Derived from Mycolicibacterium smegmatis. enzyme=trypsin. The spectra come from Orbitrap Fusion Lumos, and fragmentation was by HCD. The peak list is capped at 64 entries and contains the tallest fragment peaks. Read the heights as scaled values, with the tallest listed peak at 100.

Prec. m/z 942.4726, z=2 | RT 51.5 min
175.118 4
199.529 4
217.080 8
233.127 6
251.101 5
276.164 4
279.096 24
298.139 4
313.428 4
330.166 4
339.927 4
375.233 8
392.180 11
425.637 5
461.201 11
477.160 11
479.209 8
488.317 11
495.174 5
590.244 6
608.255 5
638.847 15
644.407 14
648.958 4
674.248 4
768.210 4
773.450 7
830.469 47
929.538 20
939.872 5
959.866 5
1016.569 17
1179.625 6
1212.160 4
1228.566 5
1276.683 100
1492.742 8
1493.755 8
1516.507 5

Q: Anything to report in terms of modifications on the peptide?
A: No, nothing to report.

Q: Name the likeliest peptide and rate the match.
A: YDLSEPYSVGEGVIVTR
Chance of being right: 0.99

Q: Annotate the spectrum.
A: 175.118 y1 | 217.080 internal SE | 251.101 a2 | 276.164 y2 | 279.096 b2 | 330.166 internal LSE | 375.233 y3 | 392.180 b3 | 461.201 b4-H2O | 479.209 b4 | 488.317 y4 | 590.244 b5-H2O | 608.255 b5 | 638.847 y12²⁺ | 644.407 y6 | 773.450 y7 | 830.469 y8 | 929.538 y9 | 1016.569 y10 | 1179.625 y11 | 1276.683 y12

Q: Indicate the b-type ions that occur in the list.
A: b2, b3, b4 and b5.

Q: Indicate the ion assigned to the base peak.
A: The ion y12 accounts for m/z 1276.683: the last 12 residues (PYSVGEGVIVTR), charge 1+.

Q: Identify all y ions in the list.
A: y1, y2, y3, y4, y6, y7, y8, y9, y10, y11 and y12.